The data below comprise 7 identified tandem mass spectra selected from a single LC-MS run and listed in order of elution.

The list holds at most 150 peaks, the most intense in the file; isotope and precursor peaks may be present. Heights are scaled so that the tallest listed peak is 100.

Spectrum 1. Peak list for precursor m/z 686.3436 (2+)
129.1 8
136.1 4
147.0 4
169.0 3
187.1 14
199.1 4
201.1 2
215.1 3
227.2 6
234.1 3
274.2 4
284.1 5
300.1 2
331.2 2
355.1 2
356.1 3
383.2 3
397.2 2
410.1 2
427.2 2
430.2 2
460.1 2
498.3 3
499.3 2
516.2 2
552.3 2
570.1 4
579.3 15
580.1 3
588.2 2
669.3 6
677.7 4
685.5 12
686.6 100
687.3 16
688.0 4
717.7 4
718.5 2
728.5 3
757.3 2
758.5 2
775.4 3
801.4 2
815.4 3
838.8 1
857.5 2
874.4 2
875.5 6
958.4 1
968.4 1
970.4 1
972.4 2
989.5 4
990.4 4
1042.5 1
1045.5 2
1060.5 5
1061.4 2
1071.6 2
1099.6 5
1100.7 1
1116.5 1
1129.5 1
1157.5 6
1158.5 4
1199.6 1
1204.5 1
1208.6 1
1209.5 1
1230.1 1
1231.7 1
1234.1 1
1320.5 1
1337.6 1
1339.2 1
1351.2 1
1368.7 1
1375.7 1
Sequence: TLPADVQSYYSK (confidence 99%)
Precursor mass error: +0.6 ppm | Share of listed intensity explained: 29%
What each peak is: 129.1 y1-H2O, 136.1 imm Y, 147.0 y1, 187.1 a2, 215.1 b2, 234.1 y2, 284.1 a3, 355.1 a4, 383.2 b4, 397.2 y3, 498.3 b5, 579.3 b6-H2O or y10^2, 757.3 y6-H2O, 775.4 y6, 874.4 y7, 958.4 b9-NH3, 972.4 y8-NH3, 989.5 y8, 1042.5 y9-H2O, 1060.5 y9, 1061.4 y9+i, 1157.5 y10, 1158.5 y10+i, 1208.6 b11-NH3

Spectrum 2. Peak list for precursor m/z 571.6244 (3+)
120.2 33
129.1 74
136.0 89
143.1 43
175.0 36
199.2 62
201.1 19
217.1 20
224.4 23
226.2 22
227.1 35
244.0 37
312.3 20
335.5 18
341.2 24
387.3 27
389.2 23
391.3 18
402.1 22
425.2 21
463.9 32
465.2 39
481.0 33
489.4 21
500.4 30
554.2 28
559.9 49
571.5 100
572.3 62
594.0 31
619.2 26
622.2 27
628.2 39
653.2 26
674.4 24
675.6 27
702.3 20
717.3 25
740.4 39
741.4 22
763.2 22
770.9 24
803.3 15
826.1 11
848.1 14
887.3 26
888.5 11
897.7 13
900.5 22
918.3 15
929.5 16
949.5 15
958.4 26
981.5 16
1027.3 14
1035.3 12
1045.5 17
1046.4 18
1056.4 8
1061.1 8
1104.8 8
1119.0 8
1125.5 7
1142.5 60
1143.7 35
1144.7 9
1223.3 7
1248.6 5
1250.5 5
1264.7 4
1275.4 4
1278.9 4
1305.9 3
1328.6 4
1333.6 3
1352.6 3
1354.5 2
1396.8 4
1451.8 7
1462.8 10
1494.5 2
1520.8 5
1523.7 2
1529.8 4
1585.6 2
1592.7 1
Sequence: LLDQTPSAFADELHR (confidence 99%)
Precursor mass error: -0.9 ppm | Share of listed intensity explained: 26%
What each peak is: 120.2 imm F, 175.0 y1, 199.2 a2, 227.1 b2, 425.2 y3, 554.2 y4, 622.2 y11^2, 740.4 y6, 741.4 y6+i, 887.3 y7, 888.5 y7+i, 958.4 y8, 1045.5 y9, 1125.5 y10-NH3, 1142.5 y10, 1143.7 y10+i, 1520.8 b14-H2O

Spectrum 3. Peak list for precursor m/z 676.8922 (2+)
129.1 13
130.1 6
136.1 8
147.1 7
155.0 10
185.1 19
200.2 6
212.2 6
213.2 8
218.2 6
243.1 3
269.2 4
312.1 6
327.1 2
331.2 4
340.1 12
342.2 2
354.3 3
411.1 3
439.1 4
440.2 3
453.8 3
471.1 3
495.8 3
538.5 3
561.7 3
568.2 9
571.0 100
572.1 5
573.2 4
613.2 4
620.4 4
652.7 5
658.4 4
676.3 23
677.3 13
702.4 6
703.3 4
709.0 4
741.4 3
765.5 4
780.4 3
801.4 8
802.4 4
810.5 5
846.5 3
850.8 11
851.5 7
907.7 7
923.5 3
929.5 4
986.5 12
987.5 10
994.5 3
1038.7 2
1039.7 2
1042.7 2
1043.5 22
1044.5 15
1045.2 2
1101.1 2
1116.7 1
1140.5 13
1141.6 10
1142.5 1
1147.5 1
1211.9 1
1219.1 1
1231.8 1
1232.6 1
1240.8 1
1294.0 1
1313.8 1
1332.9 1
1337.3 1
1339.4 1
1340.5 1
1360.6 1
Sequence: LVPGGGAVEIELAK (confidence 99%)
Precursor mass error: -0.9 ppm | Share of listed intensity explained: 53%
What each peak is: 129.1 y1-H2O, 147.1 y1, 185.1 a2, 200.2 y2-H2O, 213.2 b2, 218.2 y2, 331.2 y3, 571.0 y12^2, 620.4 y13^2, 702.4 y6, 780.4 b9, 801.4 y7, 802.4 y7+i, 929.5 y9, 986.5 y10, 994.5 a11, 1043.5 y11, 1044.5 y11+i, 1140.5 y12, 1141.6 y12+i

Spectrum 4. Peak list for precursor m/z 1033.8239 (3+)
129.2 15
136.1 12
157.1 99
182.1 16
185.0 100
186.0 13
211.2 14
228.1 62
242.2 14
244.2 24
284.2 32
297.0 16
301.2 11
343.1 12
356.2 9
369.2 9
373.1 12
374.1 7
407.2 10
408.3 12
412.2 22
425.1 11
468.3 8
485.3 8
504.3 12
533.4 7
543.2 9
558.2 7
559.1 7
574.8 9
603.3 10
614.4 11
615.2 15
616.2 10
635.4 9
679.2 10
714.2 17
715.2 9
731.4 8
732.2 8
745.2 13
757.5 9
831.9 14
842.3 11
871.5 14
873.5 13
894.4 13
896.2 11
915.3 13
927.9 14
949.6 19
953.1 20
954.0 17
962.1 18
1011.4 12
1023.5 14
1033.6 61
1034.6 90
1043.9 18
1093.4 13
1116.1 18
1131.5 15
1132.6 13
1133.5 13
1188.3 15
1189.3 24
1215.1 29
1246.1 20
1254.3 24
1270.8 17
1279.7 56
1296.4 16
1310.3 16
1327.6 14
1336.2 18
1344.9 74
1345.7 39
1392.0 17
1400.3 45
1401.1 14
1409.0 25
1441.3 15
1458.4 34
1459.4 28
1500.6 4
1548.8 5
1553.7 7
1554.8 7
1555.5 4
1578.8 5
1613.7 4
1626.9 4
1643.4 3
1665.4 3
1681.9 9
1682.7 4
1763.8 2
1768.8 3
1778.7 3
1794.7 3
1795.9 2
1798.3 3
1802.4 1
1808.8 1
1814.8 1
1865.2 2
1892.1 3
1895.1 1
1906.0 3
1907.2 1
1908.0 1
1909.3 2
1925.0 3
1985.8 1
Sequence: AIVQMENEVYQLKEQSGENKENIQDY (confidence 99%)
Precursor mass error: -0.1 ppm | Share of listed intensity explained: 33%
What each peak is: 136.1 imm Y, 157.1 a2, 182.1 y1, 185.0 b2, 284.2 b3, 297.0 y2, 407.2 y3-H2O, 412.2 b4, 425.1 y3, 543.2 b5, 915.3 b8, 953.1 y16-H2O^2, 962.1 y16^2, 1023.5 y8, 1043.9 y17^2, 1093.4 y18^2, 1296.4 y11, 1344.9 y22^2, 1409.0 y23^2, 1458.4 y24^2, 1553.7 y13, 1554.8 y13+i, 1681.9 y14, 1682.7 y14+i, 1794.7 y15

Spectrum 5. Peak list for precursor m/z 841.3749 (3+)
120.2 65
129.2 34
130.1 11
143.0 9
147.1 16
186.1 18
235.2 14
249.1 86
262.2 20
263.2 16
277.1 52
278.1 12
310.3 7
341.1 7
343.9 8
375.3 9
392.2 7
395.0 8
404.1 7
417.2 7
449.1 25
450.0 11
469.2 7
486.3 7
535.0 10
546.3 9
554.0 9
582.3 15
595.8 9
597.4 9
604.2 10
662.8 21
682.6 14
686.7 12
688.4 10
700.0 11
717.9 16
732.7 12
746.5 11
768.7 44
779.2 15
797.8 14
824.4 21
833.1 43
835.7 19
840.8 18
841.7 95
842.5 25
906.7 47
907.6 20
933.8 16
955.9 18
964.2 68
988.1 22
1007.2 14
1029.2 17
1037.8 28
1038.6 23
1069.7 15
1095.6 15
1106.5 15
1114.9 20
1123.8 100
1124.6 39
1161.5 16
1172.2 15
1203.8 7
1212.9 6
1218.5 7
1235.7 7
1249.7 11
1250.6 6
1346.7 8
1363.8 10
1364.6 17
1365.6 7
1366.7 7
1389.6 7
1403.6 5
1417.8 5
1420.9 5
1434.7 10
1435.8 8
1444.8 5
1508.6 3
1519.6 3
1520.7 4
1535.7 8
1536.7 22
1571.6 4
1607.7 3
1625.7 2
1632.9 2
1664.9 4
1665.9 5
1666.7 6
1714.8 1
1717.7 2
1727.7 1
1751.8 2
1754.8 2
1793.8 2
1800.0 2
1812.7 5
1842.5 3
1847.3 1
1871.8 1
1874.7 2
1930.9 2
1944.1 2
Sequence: FEGDFDFETANAQFNREELDK (confidence 99%)
Precursor mass error: -0.2 ppm | Share of listed intensity explained: 46%
What each peak is: 120.2 imm F, 129.2 y1-H2O, 147.1 y1, 249.1 a2, 262.2 y2, 277.1 b2, 375.3 y3, 417.2 y10^3, 449.1 b4, 486.3 y4-H2O, 682.6 y11^2, 717.9 y12^2, 768.7 y13^2, 833.1 y14^2, 835.7 parent-H2O^3, 906.7 y15^2, 964.2 y16^2, 1037.8 y17^2, 1123.8 y19^2, 1161.5 y9-NH3, 1249.7 y10, 1250.6 y10+i, 1363.8 y11, 1434.7 y12, 1435.8 y12+i, 1535.7 y13, 1664.9 y14

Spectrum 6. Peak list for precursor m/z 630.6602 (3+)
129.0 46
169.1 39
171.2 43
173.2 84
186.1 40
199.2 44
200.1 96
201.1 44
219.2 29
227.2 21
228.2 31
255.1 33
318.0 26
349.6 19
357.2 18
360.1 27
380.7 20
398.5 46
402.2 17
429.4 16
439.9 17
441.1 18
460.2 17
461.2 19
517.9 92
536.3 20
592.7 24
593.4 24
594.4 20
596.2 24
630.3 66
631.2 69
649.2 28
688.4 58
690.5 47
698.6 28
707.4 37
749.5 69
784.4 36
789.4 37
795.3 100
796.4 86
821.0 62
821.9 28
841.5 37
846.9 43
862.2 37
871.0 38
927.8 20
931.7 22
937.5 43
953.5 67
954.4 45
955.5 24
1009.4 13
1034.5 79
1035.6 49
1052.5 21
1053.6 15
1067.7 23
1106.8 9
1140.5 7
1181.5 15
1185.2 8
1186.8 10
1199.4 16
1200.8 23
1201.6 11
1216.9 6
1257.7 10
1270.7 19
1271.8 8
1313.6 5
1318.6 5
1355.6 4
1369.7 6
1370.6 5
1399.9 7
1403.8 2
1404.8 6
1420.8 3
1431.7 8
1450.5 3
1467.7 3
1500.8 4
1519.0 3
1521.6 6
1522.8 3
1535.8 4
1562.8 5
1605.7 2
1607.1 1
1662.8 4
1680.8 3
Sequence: ANSFTVAFVSAPSWLHR (confidence 99%)
Precursor mass error: +0.2 ppm | Share of listed intensity explained: 20%
What each peak is: 186.1 b2, 255.1 b3-H2O, 349.6 y5^2, 402.2 b4-H2O, 460.2 b9-H2O^2, 593.4 y4-H2O, 698.6 y5, 795.3 y6, 937.5 b9, 953.5 y8, 954.4 y8+i, 1052.5 y9, 1053.6 y9+i, 1199.4 y10, 1270.7 y11, 1271.8 y11+i, 1369.7 y12, 1370.6 y12+i

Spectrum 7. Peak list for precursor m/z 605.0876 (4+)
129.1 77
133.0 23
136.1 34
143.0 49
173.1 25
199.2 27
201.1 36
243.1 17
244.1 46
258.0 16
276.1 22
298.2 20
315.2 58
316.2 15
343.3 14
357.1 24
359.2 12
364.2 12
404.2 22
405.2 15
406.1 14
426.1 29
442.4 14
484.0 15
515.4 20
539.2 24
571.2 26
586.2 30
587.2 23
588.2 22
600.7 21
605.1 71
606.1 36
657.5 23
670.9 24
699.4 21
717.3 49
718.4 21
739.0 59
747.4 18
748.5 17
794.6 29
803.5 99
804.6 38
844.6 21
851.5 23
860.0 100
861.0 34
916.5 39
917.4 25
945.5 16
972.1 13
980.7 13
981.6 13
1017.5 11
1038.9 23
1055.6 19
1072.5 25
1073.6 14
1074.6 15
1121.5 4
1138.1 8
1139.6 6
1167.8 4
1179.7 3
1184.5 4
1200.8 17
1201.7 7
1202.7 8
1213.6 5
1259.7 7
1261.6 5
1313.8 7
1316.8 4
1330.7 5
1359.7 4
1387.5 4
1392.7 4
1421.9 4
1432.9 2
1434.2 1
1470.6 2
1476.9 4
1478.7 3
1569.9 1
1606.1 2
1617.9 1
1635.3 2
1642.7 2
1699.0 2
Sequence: AAEADQIIEYLKQQVSLLKEK (confidence 99%)
Precursor mass error: -0.0 ppm | Share of listed intensity explained: 45%
What each peak is: 129.1 y1-H2O, 136.1 imm Y, 143.0 b2, 244.1 a3, 258.0 y2-H2O, 276.1 y2, 343.3 b4, 359.2 y6^2, 404.2 y3, 586.2 b6, 657.5 y11^2, 699.4 y6-H2O or b7, 717.3 y6, 718.4 y6+i, 739.0 y12^2, 803.5 y13^2, 860.0 y14^2, 916.5 y15^2, 980.7 y16^2, 1055.6 y9-NH3, 1072.5 y9, 1138.1 y19^2, 1200.8 y10, 1201.7 y10+i, 1313.8 y11, 1476.9 y12, 1606.1 y13

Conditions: Sample species: Xenopus laevis. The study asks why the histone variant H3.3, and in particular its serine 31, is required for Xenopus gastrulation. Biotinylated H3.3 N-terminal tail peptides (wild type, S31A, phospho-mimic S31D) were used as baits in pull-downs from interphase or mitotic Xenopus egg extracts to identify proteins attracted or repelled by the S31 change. Sample details: material: egg extract; extract: biotinylated H3.3 N-terminal tail peptide pull-down, streptavidin beads. The protein sample was treated with trypsin for digestion. The instrument in this experiment was Orbitrap Fusion; ions were fragmented by HCD. Fragments were measured at unit resolution, so match them within 0.5 m/z.